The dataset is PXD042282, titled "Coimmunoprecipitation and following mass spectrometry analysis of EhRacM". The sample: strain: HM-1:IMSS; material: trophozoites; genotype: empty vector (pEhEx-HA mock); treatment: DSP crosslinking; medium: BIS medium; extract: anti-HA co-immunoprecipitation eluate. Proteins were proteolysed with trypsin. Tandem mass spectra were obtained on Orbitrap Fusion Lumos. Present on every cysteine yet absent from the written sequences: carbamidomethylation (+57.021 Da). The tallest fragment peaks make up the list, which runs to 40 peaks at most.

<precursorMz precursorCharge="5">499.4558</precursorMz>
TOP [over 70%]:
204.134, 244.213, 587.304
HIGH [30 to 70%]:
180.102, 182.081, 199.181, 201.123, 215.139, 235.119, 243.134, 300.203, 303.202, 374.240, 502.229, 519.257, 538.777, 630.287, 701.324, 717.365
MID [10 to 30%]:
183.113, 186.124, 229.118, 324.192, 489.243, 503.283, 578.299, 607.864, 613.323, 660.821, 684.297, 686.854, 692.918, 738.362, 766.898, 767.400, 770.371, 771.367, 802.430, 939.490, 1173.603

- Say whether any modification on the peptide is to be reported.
  Yes. Reportable: oxidation on M11.

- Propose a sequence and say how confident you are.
  EFKDQALEVLM(ox)PHHGELEAVGK 99%

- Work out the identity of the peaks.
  {"y2": 204.134, "y3": 303.202, "y4": 374.240, "y5": 503.283, "y8": 802.430, "y9": 939.490, "y10++": 538.777, "y13++": 717.365, "y14++": 766.898, "y2-H2O": 186.124, "b4-H2O": 502.229, "b5-H2O": 630.287, "b6-H2O": 701.324, "int. EV-CO": 201.123, "int. LE-CO": 215.139, "int. EV": 229.118, "int. PH": 235.119, "int. LE": 243.134, "int. FKDQ": 519.257, "y14++ 13C": 767.400}

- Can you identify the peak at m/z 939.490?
  At m/z 939.490: y9, corresponding to the last 9 residues (HGELEAVGK), charge 1+.